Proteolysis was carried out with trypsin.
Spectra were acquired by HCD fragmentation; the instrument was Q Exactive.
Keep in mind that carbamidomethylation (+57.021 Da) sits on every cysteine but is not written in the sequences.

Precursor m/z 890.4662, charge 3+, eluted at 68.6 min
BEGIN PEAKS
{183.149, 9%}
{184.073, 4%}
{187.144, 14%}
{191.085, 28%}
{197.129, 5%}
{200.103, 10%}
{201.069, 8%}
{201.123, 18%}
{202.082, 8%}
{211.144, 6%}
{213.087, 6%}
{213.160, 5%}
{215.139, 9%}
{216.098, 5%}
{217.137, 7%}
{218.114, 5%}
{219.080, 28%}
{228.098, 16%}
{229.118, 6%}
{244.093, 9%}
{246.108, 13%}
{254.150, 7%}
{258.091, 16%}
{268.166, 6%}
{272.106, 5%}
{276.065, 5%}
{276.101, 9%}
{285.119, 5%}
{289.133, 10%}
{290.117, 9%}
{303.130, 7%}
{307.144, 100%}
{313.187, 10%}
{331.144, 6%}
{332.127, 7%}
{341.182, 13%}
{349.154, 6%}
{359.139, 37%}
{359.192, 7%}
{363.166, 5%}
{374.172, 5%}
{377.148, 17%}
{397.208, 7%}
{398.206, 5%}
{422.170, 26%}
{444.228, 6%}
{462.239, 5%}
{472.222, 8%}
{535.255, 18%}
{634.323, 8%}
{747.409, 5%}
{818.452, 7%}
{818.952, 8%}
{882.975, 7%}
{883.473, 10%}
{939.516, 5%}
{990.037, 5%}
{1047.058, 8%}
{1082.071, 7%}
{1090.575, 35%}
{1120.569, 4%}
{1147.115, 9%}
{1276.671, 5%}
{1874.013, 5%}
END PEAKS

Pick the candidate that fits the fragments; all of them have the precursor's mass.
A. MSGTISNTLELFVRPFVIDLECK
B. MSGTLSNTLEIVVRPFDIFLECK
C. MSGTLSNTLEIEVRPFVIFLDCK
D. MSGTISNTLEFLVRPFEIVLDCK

Answer: D, MSGTISNTLEFLVRPFEIVLDCK.

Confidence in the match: 99%
Assigned peaks:
y2	307.144
y3	422.170
y4	535.255
y5	634.323
y6	747.409
y9	1120.569
y10	1276.671
y13++	818.452
y14++	882.975
y15++	939.516
y16++	990.037
y17++	1047.058
y18++	1090.575
y19++	1147.115
b2	219.080
b3	276.101
b4	377.148
y2-H2O	289.133
y2-NH3	290.117
y18-NH3++	1082.071
b2-H2O	201.069
b3-H2O	258.091
b4-H2O	359.139
b5-H2O	472.222
a2	191.085
a4	349.154
internal SN-H2O	184.073
internal TI-CO	187.144
internal TI-H2O	197.129
internal IS	201.123
internal SN	202.082
internal LV	213.160
internal TI	215.139
internal NT	216.098
internal SGT-H2O	228.098
internal LD	229.118
internal SGT	246.108
internal DC	276.065
internal SNT-H2O	285.119
internal SNT	303.130
internal SGTI	359.192
internal PFE	374.172
y13++ M+1	818.952
y14++ M+1	883.473